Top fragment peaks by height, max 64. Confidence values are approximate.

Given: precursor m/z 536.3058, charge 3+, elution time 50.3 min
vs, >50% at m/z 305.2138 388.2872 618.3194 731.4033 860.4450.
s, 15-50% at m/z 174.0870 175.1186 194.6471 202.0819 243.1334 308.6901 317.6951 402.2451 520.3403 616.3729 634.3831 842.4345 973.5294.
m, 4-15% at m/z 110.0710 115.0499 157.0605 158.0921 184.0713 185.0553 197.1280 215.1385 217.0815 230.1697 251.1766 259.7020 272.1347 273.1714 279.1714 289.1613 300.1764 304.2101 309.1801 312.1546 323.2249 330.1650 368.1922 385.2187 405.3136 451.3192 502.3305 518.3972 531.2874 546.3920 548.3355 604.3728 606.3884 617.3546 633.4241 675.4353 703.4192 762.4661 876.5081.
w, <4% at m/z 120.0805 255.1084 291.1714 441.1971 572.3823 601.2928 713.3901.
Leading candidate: NSK(+304.21)IEISELNR
How sure: very strong
Competing matches: none in contention
Mods: a TMTpro tag on K3
Error: -3.4 ppm
Bond coverage: 9 of 10
Residues whose order the peaks leave open: N1-S2
Assigned peaks: [(158.0921, "y1-NH3"), (174.0870, "a2"), (175.1186, "y1"), (184.0713, "b2-H2O"), (185.0553, "b2-NH3"), (202.0819, "b2"), (215.1385, "internal IE-CO"), (217.0815, "internal SE"), (243.1334, "internal IE"), (272.1347, "y2-NH3"), (289.1613, "y2"), (305.2138, "tag ion"), (308.6901, "b3-H2O++"), (309.1801, "b3-NH3++"), (312.1546, "internal EIS-H2O"), (317.6951, "b3++"), (330.1650, "internal EIS"), (385.2187, "y3-NH3"), (402.2451, "y3"), (502.3305, "internal SK(+304.21)-H2O"), (518.3972, "internal K(+304.21)I-CO"), (520.3403, "internal SK(+304.21)"), (531.2874, "y4"), (546.3920, "internal K(+304.21)I"), (601.2928, "y5-NH3"), (606.3884, "a3"), (616.3729, "b3-H2O"), (617.3546, "b3-NH3"), (618.3194, "y5"), (633.4241, "internal SK(+304.21)I"), (634.3831, "b3"), (675.4353, "internal K(+304.21)IE"), (703.4192, "y9++"), (713.3901, "y6-H2O"), (731.4033, "y6"), (762.4661, "internal SK(+304.21)IE"), (842.4345, "y7-H2O"), (860.4450, "y7"), (876.5081, "b5"), (973.5294, "y8")]

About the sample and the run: Sample: Homo sapiens. The proteins had been digested by trypsin. Data were collected with HCD fragmentation on Orbitrap Exploris 480.